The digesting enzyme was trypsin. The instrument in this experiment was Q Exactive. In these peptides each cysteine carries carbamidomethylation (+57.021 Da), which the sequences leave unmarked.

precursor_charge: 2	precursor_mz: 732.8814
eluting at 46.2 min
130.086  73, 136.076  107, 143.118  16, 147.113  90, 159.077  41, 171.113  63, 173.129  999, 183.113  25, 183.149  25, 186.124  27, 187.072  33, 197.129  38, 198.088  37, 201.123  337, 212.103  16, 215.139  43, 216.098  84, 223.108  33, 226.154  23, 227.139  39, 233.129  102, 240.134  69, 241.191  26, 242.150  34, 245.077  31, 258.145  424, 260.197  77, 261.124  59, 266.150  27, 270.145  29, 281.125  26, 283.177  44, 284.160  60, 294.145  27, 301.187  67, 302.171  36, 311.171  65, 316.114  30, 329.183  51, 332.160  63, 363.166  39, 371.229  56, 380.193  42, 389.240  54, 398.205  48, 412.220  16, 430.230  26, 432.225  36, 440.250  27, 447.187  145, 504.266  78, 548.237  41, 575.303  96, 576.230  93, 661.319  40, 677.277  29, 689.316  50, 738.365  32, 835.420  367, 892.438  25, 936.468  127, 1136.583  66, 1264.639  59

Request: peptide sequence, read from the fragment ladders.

The neutral mass is 1463.748 Da for the 2+ precursor at m/z 732.8814.

From the C-terminus, the y series, with water plus one proton (19.018) as its origin:
y1 147.113: +128.095 = K
y2 260.197: +113.084 = L/I
y3 389.240: +129.043 = maybe E
y4 504.266: +115.026 = D
y5 575.303: +71.037 = A
y6 738.365: +163.062 = Y
y7 835.420: +97.055 = P
y8 936.468: +101.048 = T
y10 1136.583: +200.115 = a mass that would fit L/I + S, or T + V
y(n) 1264.639: +128.056 = a mass that would fit Q, or A + G
From the last y ion to the intact peptide (MH+): 200.12 = a mass that would fit L/I + S, or T + V

b series (read from the N-terminus; start 1.007, a proton):
b2 201.123: +200.116 = a mass that would fit L/I + S, or T + V
b3 258.145: +57.022 = G
b4 329.183: +71.038 = A

Partial sequence: (200.116 Da)GA(200.115 Da)TPYAD(129.043 Da)LK. Read L as L or I.

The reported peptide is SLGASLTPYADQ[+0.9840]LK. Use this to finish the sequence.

200.116: SL, 200.116 by calculation
200.115: SL, 200.116 by calculation
129.043: Q[+0.9840], 129.043 by calculation
Calculated mass 1463.751 Da; observed 1463.748 Da.

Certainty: 0.99
Interpreted peaks: 130.086 -> y(1)-NH3, 136.076 -> immonium Y, 143.118 -> int(LG-CO), 147.113 -> y(1), 159.077 -> int(AS), 171.113 -> int(LG), 173.129 -> a(2), 183.113 -> b(2)-H2O, 187.072 -> int(AD), 197.129 -> int(LT-H2O), 198.088 -> int(GAS-H2O), 201.123 -> b(2), 215.139 -> int(LT), 216.098 -> int(GAS), 233.129 -> int(PY-CO), 240.134 -> b(3)-H2O, 242.150 -> int(LGA), 245.077 -> int(DQ[+0.9840]), 258.145 -> b(3), 260.197 -> y(2), 261.124 -> int(PY), 284.160 -> int(SLT-H2O), 301.187 -> a(4), 302.171 -> int(SLT), 311.171 -> b(4)-H2O, 316.114 -> int(ADQ[+0.9840]), 329.183 -> b(4), 332.160 -> int(PYA), 371.229 -> y(3)-H2O, 389.240 -> y(3), 398.205 -> b(5)-H2O, 447.187 -> int(PYAD), 504.266 -> y(4), 575.303 -> y(5), 576.230 -> int(PYADQ[+0.9840]), 689.316 -> int(PYADQ[+0.9840]L), 738.365 -> y(6), 835.420 -> y(7), 936.468 -> y(8), 1136.583 -> y(10), 1264.639 -> y(12)